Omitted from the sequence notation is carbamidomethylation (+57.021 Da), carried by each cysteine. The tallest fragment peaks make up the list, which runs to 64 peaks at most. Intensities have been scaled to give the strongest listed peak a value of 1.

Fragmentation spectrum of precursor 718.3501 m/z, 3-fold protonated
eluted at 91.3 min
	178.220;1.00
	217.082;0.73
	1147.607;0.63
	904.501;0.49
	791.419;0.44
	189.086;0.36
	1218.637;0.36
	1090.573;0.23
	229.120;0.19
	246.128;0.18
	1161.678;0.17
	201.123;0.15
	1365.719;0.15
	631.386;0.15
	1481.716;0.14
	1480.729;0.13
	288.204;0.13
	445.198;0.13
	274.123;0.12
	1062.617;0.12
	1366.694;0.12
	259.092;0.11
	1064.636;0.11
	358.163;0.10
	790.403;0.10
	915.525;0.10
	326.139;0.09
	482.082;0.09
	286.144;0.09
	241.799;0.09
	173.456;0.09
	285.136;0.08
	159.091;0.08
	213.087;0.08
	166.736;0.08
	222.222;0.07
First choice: SEVEEVDFAGWLCK[+114.0429]TLR
ID confidence: firm, 99%
Also possible: n/a
Mods: a diglycine remnant of ubiquitin on K14
Formula: C94H145N25O31S
Mass error: +1.2 ppm
Matched intensity: 66%
Bonds covered: 12 of 16
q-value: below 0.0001
From protein: Dual specificity mitogen-activated protein kinase kinase 2 (MAP2K2, P36507)
Position in protein: 372-388
Species: Homo sapiens
Precursor neutral mass: 2152.028 Da
Peak annotations:
immonium W	159.091
a2	189.086
internal EV-CO	201.123
b2	217.082
internal EV	229.120
internal LC-CO	246.128
internal EE	259.092
internal LC	274.123
y2	288.204
internal EVE	358.163
b4	445.198
y4	631.386
y12^2+	790.403
y5	791.419
y6	904.501
y7	1090.573
y8	1147.607
y9	1218.637
y10	1365.719
y11	1480.729

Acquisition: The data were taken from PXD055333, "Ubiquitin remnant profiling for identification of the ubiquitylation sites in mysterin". The sample under study is from Homo sapiens. The digest was prepared with trypsin. Run on Orbitrap Fusion Lumos, fragmented with HCD.